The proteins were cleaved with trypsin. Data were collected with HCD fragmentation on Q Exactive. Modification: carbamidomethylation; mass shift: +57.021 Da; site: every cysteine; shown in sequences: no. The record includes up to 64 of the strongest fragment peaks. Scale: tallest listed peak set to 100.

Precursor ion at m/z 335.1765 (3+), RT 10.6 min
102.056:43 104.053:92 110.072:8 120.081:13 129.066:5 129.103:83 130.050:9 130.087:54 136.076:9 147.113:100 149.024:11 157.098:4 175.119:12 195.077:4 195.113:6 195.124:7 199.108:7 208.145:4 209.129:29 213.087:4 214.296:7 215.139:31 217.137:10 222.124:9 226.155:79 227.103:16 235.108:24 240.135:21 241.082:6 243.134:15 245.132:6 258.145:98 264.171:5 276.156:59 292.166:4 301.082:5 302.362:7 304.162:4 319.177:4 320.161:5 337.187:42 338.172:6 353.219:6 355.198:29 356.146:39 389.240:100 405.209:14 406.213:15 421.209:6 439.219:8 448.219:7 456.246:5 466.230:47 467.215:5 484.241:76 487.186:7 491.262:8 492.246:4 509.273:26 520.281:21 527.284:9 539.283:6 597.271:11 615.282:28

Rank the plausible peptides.
#1 KPEEMLEK	0.99

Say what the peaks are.
mz,ion
147.113,y(1)
389.240,y(3)
258.145,y(2)-H2O
104.053,imm. M
129.103,y(1)-H2O
226.155,b(2)
484.241,b(4)
276.156,y(2)
130.087,y(1)-NH3
466.230,b(4)-H2O
102.056,imm. E
337.187,b(3)-H2O
356.146,int PEE
215.139,int LE-CO
355.198,b(3)
209.129,b(2)-NH3
615.282,b(5)
520.281,y(4)
227.103,int PE
243.134,int LE
597.271,b(5)-H2O
217.137,int ML-CO
195.124,y(3) 2+
487.186,int PEEM
199.108,int PE-CO
245.132,int ML
338.172,b(3)-NH3
456.246,a(4)
467.215,b(4)-NH3
208.145,b(2)-H2O

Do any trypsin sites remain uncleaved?
No missed sites.

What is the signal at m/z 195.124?
The annotation at m/z 195.124 is y(3) 2+, which stands for the last 3 residues (LEK), charge 2+.